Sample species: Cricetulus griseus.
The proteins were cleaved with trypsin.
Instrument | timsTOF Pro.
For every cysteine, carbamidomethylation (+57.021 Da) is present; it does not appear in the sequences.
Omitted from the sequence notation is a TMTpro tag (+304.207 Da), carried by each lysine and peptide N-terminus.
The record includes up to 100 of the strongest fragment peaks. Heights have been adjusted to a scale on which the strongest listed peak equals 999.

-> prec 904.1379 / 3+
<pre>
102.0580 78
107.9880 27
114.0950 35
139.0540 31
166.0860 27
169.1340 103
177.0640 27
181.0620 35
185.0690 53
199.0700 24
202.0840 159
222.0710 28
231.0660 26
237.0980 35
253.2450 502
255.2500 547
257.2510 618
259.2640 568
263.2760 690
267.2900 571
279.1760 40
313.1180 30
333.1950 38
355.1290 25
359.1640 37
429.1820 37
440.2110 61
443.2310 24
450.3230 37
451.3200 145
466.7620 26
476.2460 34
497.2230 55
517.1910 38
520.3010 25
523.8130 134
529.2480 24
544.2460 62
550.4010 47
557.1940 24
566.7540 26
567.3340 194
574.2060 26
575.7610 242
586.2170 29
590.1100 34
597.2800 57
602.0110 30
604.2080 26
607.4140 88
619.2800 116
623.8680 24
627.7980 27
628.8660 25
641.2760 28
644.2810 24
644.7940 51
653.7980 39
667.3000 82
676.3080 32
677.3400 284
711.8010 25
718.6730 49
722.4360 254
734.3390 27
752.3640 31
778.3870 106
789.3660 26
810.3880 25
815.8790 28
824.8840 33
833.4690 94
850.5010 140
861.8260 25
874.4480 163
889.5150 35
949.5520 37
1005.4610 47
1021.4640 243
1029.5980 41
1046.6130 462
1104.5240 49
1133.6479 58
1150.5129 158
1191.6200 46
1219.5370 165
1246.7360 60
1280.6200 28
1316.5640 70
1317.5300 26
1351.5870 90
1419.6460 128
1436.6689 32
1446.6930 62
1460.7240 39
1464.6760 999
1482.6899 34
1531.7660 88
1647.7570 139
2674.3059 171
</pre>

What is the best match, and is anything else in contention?
GGEETNEESNLLSPVQDGVK
Confidence in the match: 99%

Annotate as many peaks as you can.
PVQD internal = 440.2110; y1 = 451.3200; a3 = 520.3010; y7(2+) = 523.8130; y8(2+) = 567.3340; y3 = 607.4140; y9(2+) = 623.8680; b4 = 677.3400; y4 = 722.4360; b5 = 778.3870; y5-NH3 = 833.4690; y5 = 850.5010; y6 = 949.5520; b7 = 1021.4640; y7-NH3 = 1029.5980; y7 = 1046.6130; y8 = 1133.6479; b8 = 1150.5129; b9-H2O = 1219.5370; y9 = 1246.7360; b10 = 1351.5870; b11-H2O = 1446.6930; b11 = 1464.6760; b13-NH3 = 1647.7570

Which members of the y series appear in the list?
y1, y3, y4, y5, y6, y7, y8 and y9.

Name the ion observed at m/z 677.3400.
That's b4 at m/z 677.3400, in other words the first 4 residues (GGEE), charge 1+.

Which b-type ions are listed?
b4, b5, b7, b8, b10 and b11.